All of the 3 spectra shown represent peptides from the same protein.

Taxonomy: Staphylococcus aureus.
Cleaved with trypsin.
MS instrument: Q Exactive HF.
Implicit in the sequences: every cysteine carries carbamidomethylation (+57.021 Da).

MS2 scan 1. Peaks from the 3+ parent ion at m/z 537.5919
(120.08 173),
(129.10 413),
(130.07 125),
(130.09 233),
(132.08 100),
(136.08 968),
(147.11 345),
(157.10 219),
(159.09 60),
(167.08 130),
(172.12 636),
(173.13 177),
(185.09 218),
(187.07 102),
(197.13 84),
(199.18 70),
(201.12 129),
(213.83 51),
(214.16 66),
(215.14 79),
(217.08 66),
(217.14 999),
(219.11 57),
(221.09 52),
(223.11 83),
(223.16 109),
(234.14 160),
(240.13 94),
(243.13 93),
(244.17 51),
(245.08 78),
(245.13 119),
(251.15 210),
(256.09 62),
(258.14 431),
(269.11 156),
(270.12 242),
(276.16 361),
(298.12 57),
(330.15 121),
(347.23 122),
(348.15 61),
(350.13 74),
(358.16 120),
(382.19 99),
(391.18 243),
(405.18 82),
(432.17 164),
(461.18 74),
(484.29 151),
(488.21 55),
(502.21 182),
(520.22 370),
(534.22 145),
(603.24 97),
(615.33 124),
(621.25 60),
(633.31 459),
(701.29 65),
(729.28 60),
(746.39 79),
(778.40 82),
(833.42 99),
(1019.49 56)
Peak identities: y1-H2O+ 129.10, y1-NH3+ 130.09, immonium Y 136.08, y1+ 147.11, int(PS-CO) 157.10, int(PS-H2O) 167.08, int(SL-CO) 173.13, int(PS) 185.09, int(GE) 187.07, int(SL) 201.12, int(IE-CO) 215.14, int(ES) 217.08, a2+ 217.14, int(YG) 221.09, int(IE) 243.13, int(ED) 245.08, b2+ 245.13, y2-H2O+ 258.14, y2+ 276.16, int(PSY-H2O) 330.15, int(PSY) 348.15, int(YGE) 350.13, int(IED) 358.16, y3+ 391.18, int(PSYG) 405.18, y4-H2O+ 502.21, y4+ 520.22, int(PSYGE) 534.22, int(PSYGES) 621.25, y5+ 633.31, y6+ 746.39, y7+ 833.42, y9+ 1019.49
Candidate sequences:
1) MIPSYGESLIEDEK, near certain

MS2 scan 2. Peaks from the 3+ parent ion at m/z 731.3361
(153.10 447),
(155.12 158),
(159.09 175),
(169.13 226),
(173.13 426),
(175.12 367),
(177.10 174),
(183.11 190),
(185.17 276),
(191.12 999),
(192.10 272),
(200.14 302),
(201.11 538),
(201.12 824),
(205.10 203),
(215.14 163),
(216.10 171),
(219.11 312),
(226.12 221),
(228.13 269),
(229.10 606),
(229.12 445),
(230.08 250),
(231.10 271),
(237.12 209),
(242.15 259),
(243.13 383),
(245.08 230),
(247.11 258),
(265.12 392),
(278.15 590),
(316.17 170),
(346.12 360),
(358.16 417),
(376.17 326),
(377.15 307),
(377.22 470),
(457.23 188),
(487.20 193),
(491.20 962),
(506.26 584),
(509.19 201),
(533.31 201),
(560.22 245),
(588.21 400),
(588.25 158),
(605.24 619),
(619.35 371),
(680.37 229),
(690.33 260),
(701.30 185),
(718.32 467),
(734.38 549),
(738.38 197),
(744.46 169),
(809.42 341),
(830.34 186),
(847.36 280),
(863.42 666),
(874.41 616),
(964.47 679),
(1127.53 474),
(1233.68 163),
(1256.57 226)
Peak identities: a2+ 191.12, b2+ 219.11, y2+ 278.15, b3+ 316.17, int(TED) 346.12, int(EDI) 358.16, int(FPM) 376.17, int(FDN) 377.15, y3+ 377.22, int(DIEV) 457.23, int(EDIE) 487.20, int(PMFD) 491.20, y4+ 506.26, int(YTED) 509.19, int(PMFDN) 605.24, y5+ 619.35, int(PMFDNI) 718.32, y6+ 734.38, y7+ 863.42, y8+ 964.47, y9+ 1127.53, y10+ 1256.57
Candidate sequences:
1) AFPMFDNIEYTEDIEVMK, near certain

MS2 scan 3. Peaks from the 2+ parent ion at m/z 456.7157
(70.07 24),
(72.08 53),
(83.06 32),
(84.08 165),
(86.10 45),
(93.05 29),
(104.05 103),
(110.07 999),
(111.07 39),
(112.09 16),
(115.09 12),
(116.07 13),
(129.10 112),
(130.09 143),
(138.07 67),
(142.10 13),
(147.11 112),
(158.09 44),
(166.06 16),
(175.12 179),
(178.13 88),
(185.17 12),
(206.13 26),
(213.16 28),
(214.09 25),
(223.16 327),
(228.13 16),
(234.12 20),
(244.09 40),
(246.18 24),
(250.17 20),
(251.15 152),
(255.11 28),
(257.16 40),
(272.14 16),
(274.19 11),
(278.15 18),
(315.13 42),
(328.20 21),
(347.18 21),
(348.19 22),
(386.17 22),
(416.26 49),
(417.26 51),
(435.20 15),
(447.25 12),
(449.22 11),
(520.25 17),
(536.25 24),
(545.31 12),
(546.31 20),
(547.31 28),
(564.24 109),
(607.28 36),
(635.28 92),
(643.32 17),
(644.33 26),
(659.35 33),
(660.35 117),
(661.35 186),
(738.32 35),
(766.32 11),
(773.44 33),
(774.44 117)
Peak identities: immonium K-NH3 84.08, immonium M 104.05, immonium R-NH3 112.09, y1-H2O+ 129.10, y1-NH3+ 130.09, y1+ 147.11, b2-NH3+ 255.11, b2+ 272.14, y2+ 278.15, b3+ 435.20, a4+ 536.25, b4+ 564.24, a5+ 607.28, b5+ 635.28, a6+ 738.32, b6+ 766.32
Candidate sequences:
1) DRYEAMK, very likely

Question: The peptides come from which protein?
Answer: Probable malate:quinone oxidoreductase 2 (mqo2, P65424).

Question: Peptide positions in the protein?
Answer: DRYEAMK (130-136), AFPMFDNIEYTEDIEVMK (137-154), MIPSYGESLIEDEK (465-478).

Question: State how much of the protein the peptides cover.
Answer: 8%, that is 39 of 498 residues.